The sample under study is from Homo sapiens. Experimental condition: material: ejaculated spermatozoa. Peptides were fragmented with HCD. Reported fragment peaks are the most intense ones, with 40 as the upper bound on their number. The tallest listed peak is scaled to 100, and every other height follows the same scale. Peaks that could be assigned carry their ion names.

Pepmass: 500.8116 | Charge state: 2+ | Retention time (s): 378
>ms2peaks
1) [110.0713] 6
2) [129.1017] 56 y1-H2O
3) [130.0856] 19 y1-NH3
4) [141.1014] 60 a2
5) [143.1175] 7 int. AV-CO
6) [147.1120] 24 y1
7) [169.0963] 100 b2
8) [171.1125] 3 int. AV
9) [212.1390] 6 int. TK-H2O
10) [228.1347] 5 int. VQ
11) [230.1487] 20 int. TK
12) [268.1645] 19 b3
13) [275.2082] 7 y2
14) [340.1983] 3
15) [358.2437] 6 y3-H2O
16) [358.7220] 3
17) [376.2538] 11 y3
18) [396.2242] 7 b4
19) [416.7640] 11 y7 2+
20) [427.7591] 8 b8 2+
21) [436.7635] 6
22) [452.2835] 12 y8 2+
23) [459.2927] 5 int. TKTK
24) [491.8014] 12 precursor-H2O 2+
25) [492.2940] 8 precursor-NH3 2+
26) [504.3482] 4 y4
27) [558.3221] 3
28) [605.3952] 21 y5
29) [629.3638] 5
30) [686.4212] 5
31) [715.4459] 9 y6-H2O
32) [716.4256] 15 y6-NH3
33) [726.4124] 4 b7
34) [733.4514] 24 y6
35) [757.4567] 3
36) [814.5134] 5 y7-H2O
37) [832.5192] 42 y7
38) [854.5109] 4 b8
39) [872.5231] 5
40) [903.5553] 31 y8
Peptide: PAVQTKTKK - 0.99
Mods: none
Molecular formula: C44H81N13O13
Share of listed intensity explained: 94%
Cleavages seen: 8 of 8
Source protein: Trifunctional enzyme subunit beta, mitochondrial (HADHB, P55084)
Measured neutral mass: 999.609 Da
Order not fixed by the main ion series: none